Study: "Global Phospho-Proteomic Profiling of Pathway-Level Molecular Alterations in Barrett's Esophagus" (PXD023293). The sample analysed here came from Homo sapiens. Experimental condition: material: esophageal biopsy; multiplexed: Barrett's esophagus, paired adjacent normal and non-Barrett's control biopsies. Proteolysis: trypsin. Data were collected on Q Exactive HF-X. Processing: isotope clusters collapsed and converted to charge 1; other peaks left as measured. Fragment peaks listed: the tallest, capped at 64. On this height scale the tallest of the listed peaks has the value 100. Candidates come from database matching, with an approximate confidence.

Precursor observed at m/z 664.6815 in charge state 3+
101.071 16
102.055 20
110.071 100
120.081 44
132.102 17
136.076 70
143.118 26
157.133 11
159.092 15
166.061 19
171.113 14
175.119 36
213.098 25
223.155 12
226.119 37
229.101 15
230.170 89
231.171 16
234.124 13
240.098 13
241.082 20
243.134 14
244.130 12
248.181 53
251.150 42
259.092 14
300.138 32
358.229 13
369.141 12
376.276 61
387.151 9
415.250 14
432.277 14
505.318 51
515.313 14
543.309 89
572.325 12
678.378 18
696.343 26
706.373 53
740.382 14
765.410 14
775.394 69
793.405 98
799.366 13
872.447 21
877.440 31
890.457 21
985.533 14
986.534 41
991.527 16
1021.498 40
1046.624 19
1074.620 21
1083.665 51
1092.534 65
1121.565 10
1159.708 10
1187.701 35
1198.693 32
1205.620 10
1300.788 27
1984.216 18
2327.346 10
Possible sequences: {"[+229.1629]-QGQYSPMAIEEQVAVI": "99%"}
Chemical formula: C85[13C]4H143N20[15N]O28S
Explained intensity: 44%
From protein: ATP synthase F(1) complex subunit alpha, mitochondrial (ATP5F1A, P25705)
Taxon: Homo sapiens
Neutral mass: 1991.023 Da
Residues whose order the peaks leave open: E10-A14
Peak annotations:
imm Q: 101.071
imm E: 102.055
y1: 132.102
imm Y: 136.076
cleaved tag: 230.170
y2: 231.171
internal-PMA: 300.138
b1: 358.229
internal-EEQ-H2O: 369.141
internal-EEQ: 387.151
b2: 415.250
a3: 515.313
b3: 543.309
a4: 678.378
b4: 706.373
a5: 765.410
b5-H2O: 775.394
b5: 793.405
b6-H2O: 872.447
b6: 890.457
b7: 1021.498
b8: 1092.534
b9: 1205.620